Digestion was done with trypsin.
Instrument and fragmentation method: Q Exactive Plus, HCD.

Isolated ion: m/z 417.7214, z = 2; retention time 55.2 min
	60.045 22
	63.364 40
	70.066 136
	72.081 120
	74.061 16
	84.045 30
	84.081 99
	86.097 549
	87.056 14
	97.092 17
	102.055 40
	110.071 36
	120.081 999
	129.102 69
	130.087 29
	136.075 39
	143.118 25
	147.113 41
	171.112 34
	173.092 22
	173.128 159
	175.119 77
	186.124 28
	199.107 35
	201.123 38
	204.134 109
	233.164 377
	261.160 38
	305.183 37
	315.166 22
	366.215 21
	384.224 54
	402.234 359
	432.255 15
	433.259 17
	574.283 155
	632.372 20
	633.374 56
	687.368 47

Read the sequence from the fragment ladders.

The precursor's neutral mass is 833.428 Da, given m/z 417.7214 and charge 2+.

The y-ion series, read from the C-terminus, with a start of 19.018 (water plus a proton):
y1 147.113: +128.095 = K
y2 204.134: +57.021 = G
y3 305.183: +101.049 = T
y4 402.234: +97.051 = P
y6 574.283: +172.049 = possibly D + G (order not shown)
y7 687.368: +113.085 = L/I
Last y ion to whole peptide (MH+): 147.07 = F

From these steps alone: FL[172.049]PTGK. L stands for leucine or isoleucine, which have the same mass.

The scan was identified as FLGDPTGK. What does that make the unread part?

GD weighs 172.048, for the gap of 172.049.
The peptide's calculated mass is 833.428 Da.

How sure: 0.99
Peak annotations:
y1	147.113
y2	204.134
y3	305.183
y4	402.234
y6	574.283
y7	687.368
b2	261.160
y1-H2O	129.102
y1-NH3	130.087
y2-H2O	186.124
y4-H2O	384.224
a2	233.164
LG-CO internal	143.118
LG internal	171.112
PT internal	199.107
Imm-P	70.066
Imm-T	74.061
Imm-K-NH3	84.081
Imm-L/I	86.097
Imm-F	120.081